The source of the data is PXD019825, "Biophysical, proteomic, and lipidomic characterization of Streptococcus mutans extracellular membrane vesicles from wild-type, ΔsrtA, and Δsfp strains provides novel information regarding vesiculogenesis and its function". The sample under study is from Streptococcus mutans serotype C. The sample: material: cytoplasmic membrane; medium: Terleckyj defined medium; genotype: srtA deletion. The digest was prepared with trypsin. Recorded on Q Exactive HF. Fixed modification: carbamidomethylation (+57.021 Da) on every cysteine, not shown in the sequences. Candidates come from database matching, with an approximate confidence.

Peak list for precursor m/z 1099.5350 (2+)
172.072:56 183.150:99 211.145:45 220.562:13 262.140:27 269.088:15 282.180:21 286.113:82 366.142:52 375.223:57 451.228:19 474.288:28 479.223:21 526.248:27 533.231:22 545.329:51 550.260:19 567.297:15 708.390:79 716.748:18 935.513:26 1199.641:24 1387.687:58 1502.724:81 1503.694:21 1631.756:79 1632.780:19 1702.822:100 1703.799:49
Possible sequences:
1) NGNPIAEDSTTYNIYAVIDK [confident, 99%]
Calculated monoisotopic mass: 2197.0539 Da | Error: +0.7 ppm | Bonds covered: 13 of 19 | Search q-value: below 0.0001 | From protein: Penicillin-binding protein PBP2X (pbp2x, A0AAX1K0V7) | Protein's organism: Streptococcus mutans | Precursor neutral mass: 2197.055 Da | Stretches of unproven order: N1-G2, P4-I5, S9-T10, T11-Y12, N13-I14, D19-K20
What each peak is: [(172.072, "b2"), (183.150, "internal-PI-28"), (211.145, "internal-PI"), (262.140, "y2"), (269.088, "b3-17"), (282.180, "internal-PIA"), (286.113, "b3"), (366.142, "b4-17"), (375.223, "y3"), (474.288, "y4"), (479.223, "b5-17"), (526.248, "internal-PIAED"), (545.329, "y5"), (550.260, "b6-17"), (567.297, "b6"), (708.390, "y6"), (935.513, "y8"), (1199.641, "y10"), (1387.687, "y12"), (1502.724, "y13"), (1631.756, "y14"), (1702.822, "y15")]